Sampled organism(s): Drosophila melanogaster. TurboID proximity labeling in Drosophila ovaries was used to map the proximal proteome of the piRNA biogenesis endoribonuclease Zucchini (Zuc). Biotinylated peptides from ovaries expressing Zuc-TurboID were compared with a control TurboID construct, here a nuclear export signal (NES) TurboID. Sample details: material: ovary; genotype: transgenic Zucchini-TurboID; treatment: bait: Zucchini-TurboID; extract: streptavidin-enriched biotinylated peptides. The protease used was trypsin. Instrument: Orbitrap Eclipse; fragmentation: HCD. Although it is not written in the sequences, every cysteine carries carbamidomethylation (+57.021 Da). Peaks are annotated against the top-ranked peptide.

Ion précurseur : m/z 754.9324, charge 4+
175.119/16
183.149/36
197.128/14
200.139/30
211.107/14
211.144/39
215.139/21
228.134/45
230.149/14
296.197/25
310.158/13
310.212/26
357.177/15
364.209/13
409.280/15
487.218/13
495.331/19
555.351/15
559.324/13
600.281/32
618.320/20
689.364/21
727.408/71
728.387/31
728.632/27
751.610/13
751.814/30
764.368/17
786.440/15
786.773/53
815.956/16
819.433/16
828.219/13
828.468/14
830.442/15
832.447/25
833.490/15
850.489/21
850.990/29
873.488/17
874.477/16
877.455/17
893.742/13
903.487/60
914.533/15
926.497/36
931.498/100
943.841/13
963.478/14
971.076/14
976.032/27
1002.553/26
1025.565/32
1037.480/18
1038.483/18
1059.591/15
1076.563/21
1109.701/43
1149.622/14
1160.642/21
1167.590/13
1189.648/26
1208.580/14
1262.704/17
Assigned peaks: y1 175.119 | y6 727.408 | y6^2 364.209 | y7 874.477 | y8 931.498 | y9 1059.591 | y10 1160.642 | y15^2 850.489 | y16^2 914.533 | y17^2 971.076 | b2 228.134 | b3 357.177 | b8 963.478 | b9 1076.563 | b10 1189.648 | b14^2 815.956 | b2-NH3 211.107 | a2 200.139 | y15^2+i 850.990
Leading candidate: VQEYKDSLILKAELLITKGFPENIVR
Est. probability: 0.99
Mods: none
Formula: C139H230N34O40
Error: -0.1 ppm
Share of listed intensity explained: 34%
Cleavages seen: 13 of 25
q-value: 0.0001
Order taken from the database: V1-Q2, Y4-L8, A12-L14, P21-V25
Likely also present: LTVVLEVGSHNLVATLENLSR, charge 3, m/z 755.42; its peaks: b2 215.139 | y5 618.320 | y7 832.447 | y8 903.487 | y9 1002.553 | b11 1149.622 | b12 1262.704